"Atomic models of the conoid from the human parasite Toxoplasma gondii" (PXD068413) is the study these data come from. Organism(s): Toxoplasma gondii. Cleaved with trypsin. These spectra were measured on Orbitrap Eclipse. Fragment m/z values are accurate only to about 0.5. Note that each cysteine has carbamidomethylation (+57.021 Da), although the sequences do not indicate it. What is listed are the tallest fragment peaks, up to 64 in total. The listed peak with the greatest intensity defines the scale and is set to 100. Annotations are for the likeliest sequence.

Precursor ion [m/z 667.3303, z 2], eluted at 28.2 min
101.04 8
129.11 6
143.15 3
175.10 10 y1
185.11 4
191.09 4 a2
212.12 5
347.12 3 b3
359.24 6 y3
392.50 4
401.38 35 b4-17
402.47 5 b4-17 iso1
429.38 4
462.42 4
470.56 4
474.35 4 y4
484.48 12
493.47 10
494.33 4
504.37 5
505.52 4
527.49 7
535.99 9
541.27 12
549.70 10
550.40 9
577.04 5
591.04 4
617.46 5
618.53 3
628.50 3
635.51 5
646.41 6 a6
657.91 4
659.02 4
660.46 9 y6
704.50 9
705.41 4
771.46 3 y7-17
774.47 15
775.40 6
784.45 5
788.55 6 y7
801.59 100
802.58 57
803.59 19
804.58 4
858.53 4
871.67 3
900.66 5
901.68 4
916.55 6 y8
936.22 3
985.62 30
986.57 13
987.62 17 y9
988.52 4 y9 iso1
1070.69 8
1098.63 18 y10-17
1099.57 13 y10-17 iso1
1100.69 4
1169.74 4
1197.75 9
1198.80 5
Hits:
1. SMQAQQSVDLAR: 99%
Mods: none
Calculated mass: 1332.6456 Da
Error: +0.3 ppm
Backbone bonds with an ion: 7 of 11
Protein: Uncharacterized protein (TGME49_213050, A0A125YHQ8)
Residues: 106-117
Species: Toxoplasma gondii
Observed mass: 1332.646 Da
Residues whose order the peaks leave open: S1-Q3, S7-V8, L10-A11